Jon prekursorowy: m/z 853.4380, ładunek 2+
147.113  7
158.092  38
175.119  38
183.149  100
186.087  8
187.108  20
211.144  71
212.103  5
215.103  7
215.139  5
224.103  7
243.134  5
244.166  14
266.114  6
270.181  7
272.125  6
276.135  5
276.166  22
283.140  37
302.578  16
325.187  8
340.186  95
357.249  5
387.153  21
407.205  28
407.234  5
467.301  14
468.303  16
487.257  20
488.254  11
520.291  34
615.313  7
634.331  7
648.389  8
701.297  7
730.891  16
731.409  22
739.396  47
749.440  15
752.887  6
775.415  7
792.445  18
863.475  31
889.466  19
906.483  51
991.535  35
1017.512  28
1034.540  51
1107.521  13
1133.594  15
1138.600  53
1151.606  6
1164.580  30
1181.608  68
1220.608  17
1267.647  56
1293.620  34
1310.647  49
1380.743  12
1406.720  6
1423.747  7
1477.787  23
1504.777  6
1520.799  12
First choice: no reliable match
Precursor neutral mass: 1704.861 Da

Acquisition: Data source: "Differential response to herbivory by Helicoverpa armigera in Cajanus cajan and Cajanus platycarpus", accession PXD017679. The sample is from Cajanus cajan. Protein digestion was performed with trypsin. Data acquired on Q Exactive HF.